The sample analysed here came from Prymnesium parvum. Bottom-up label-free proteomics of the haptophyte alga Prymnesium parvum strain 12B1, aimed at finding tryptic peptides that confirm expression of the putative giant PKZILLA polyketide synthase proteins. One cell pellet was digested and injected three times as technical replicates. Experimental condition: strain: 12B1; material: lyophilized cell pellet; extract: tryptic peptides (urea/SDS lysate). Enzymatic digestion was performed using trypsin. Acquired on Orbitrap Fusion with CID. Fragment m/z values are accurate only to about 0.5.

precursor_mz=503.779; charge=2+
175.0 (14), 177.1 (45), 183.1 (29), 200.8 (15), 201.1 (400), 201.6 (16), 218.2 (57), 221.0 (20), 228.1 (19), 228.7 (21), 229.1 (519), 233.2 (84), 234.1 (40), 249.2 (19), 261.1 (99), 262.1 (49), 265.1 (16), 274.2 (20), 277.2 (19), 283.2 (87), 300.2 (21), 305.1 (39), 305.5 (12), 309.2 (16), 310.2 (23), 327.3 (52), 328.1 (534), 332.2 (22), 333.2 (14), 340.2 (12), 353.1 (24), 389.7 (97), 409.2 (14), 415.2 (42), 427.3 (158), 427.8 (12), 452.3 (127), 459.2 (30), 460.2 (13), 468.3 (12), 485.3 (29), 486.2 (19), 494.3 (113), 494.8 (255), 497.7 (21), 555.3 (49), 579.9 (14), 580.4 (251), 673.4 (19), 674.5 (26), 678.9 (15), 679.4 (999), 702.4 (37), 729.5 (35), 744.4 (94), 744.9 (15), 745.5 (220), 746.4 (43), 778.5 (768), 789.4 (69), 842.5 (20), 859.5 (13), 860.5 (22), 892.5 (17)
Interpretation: DLVVQFSAK
Reliability: confident, 99%
PTMs: none
Elemental formula: C46H75N11O14
Matched intensity: 73%
Cleavages seen: 7 of 8
Source protein: Calreticulin (AB1Y20_008697, A0AB34IS83)
Position in protein: 87-95
Organism: Prymnesium parvum
Fragment annotation:
679.4  y6
778.5  y7
328.1  b3
229.1  b2
201.1  a2
494.8  precursor-18^2
580.4  y5
427.3  b4
452.3  y4
389.7  y7^2
789.4  b7
218.2  y2
555.3  b5
305.1  y3
702.4  b6
310.2  b3-18
860.5  b8
300.2  a3